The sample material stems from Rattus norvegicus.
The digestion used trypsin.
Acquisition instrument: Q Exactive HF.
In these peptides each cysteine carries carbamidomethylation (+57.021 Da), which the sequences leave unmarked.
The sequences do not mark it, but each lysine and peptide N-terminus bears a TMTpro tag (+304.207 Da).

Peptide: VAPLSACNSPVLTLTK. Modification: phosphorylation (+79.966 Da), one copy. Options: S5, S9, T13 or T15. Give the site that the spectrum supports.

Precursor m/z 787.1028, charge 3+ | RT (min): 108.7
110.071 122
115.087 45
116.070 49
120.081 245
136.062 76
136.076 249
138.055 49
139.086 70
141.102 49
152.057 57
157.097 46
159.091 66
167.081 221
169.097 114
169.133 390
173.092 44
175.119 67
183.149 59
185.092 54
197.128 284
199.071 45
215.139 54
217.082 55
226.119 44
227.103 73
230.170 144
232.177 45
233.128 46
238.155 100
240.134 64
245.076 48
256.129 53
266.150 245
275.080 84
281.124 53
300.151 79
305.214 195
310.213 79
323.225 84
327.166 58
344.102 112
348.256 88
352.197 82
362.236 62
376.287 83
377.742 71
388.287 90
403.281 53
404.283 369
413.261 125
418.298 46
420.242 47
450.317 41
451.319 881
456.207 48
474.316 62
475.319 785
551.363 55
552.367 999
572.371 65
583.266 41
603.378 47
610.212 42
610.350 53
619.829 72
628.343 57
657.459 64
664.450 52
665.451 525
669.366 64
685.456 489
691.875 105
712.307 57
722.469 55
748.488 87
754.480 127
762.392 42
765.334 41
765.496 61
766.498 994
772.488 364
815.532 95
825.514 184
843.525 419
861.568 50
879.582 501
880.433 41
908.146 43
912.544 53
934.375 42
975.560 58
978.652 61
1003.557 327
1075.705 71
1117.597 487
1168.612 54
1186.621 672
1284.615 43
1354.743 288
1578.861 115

S9 is the modified position, so the peptide reads VAPLSACNS(ph)PVLTLTK. Fits S9, not S5: b5 at 772.488, b6 at 843.525 and b8 at 1117.597. Putting the modification on S9 matches y4 at 766.498, y5 at 879.582 and y7 at 1075.705; putting it on T13 does not. Ion(s) y2 at 552.367, y3 at 665.451 and y4 at 766.498: match for S9, no match for T15.

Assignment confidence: very strong, 99%
Peak assignments:
141.102: internal-AP-CO
169.097: internal-AP
169.133: internal-PV-CO
197.128: internal-PV
215.139: internal-LT
275.080: internal-CN
305.214: tag ion
310.213: internal-PVL
376.287: a1
404.283: b1
451.319: y1
475.319: b2
552.367: y2
572.371: b3
657.459: a4
665.451: y3
685.456: b4
748.488: y4-H2O
754.480: b5-H2O
766.498: y4
772.488: b5
815.532: a6
825.514: b6-H2O
843.525: b6
861.568: y5-H2O
879.582: y5
975.560: a7
978.652: y6
1003.557: b7
1075.705: y7
1117.597: b8
1186.621: b9-H3PO4